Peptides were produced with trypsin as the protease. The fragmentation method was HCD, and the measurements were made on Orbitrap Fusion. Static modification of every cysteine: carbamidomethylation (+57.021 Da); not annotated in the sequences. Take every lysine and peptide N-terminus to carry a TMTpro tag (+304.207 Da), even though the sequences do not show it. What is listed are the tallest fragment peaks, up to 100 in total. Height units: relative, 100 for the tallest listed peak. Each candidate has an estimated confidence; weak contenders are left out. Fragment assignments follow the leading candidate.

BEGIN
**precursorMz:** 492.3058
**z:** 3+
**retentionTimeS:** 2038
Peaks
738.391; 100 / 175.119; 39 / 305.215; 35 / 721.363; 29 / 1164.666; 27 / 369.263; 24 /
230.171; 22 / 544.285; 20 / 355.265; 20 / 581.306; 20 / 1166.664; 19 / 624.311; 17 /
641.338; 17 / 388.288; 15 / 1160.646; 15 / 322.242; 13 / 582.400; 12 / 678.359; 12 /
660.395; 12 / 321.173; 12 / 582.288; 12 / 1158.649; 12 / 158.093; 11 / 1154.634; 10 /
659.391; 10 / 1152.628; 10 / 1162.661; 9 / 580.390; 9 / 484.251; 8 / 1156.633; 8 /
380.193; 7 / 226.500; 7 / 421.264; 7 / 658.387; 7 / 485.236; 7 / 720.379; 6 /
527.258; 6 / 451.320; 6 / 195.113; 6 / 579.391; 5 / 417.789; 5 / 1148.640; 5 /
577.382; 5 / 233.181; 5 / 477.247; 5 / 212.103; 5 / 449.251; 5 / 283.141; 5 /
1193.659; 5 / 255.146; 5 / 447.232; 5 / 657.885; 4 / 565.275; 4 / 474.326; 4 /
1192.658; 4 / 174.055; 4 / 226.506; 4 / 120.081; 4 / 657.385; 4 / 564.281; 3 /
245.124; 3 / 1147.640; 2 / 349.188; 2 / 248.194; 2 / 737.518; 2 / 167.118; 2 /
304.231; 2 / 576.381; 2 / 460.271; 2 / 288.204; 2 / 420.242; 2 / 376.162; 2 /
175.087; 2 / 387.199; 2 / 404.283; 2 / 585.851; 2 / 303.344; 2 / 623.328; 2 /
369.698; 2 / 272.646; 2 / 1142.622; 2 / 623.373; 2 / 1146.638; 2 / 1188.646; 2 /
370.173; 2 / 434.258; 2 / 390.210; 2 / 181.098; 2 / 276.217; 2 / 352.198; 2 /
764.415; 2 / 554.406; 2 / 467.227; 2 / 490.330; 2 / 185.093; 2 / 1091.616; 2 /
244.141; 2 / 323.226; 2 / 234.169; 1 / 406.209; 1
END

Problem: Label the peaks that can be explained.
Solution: y1-NH3 (158.093); y1 (175.119); int PGG (212.103); y2-H2O (244.141); y2-NH3 (245.124); y6++ (272.646); int PGGA (283.141); whole tag (305.215); y7++ (321.173); int PPPG (349.188); b1++ (369.263); y8++ (369.698); int PGGAS (370.173); int PPGGA (380.193); y4 (390.210); int PPPGG (406.209); b2++ (417.789); y5 (447.232); int PPGGAS (467.227); int PPPGGA (477.247); y6-NH3 (527.258); y6 (544.285); y7-H2O (623.328); y7-NH3 (624.311); y7 (641.338); y8-H2O (720.379); y8-NH3 (721.363); b1 (737.518); y8 (738.391)

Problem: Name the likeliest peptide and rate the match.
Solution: {"KPPPGGASR": 0.99}

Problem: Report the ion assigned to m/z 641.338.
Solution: mz=641.338; ion=y7; description=the last 7 residues (PPGGASR), charge 1+

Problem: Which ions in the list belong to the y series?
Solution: y1, y4, y5, y6, y7 and y8.

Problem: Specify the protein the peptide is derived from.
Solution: Muscarinic acetylcholine receptor M4 (Chrm4, P08485), residues 255 to 263.